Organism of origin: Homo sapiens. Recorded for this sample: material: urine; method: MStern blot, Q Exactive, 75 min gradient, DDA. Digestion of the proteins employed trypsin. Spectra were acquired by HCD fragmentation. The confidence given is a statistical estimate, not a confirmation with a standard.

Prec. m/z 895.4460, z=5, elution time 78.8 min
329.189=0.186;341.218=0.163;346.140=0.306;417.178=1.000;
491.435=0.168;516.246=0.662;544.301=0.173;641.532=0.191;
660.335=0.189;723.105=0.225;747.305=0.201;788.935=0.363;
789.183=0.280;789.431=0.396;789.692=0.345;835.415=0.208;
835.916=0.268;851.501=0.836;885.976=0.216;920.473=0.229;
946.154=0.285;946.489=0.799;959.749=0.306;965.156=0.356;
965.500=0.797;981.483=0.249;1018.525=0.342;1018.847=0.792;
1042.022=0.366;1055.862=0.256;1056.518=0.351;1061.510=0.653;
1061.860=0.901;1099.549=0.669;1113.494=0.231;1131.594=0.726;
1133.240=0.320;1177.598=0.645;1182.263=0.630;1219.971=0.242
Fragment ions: 329.19 (y3 +PGR); 851.50 (y8); 1131.59 (y20++); 946.15 (y25+++); 965.16 (y26+++ +G); 1061.51 (y28+++ +EC(+57.02)); 346.14 (b3 +DMV); 417.18 (b4 +A); 516.25 (b5 +V); 946.49 (y25+++ isotope)
First choice: DMVAVVGEQFTLEC(+57.02)GPPWGHPEPTVSWWKDGKPLALQPGR selected as M+1 (0.90)
Elemental formula: C204H303N53O57S2
Calculated mass: 4471.1882 Da
Matched intensity: 35%
Cleavages seen: 9 of 39
Protein match: Roundabout homolog 4 (ROBO4, Q8WZ75)
Species: Homo sapiens
Neutral mass: 4472.194 Da (M+1 peak)